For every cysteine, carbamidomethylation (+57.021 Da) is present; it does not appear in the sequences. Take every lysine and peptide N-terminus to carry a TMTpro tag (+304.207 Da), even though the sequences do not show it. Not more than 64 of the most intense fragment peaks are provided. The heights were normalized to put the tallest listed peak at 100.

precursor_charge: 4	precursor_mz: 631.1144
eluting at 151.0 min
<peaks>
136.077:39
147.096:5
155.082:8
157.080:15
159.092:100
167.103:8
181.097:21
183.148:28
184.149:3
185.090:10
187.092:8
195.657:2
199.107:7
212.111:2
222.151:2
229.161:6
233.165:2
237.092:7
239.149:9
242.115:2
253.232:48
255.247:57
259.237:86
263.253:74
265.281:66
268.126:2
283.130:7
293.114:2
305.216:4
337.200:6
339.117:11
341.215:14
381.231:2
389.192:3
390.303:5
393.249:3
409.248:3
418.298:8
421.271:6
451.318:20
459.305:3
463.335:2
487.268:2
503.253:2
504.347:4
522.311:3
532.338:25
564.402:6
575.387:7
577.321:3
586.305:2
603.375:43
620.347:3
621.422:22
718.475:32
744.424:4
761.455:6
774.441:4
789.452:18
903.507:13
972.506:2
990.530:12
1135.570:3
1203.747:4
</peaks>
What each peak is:
immonium Y	136.08
immonium W	159.09
a1	390.30
b1	418.30
y1	451.32
a2	504.35
b2	532.34
y2	564.40
a3	575.39
b3	603.38
y3	621.42
y4	718.48
a4	761.46
b4	789.45
b6	990.53
ID: INAWNSPTLPIYEPGLK
Confidence: 99%
Other contenders: none in contention
Mods: only the fixed ones
Elemental formula: C106[13C]14H187N23[15N]4O31
Share of listed intensity explained: 37%
Cleavages seen: 9 of 16
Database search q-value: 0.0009

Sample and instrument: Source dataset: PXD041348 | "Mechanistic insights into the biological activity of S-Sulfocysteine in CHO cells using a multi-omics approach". Taxon: Cricetulus griseus. Conditions of this sample: run type: fraction series; strain: CHO-K1 GS; material: cells; extract: tryptic peptides, high pH reversed-phase fraction; fraction: fraction 4. The protease here was trypsin. Spectra from timsTOF Pro.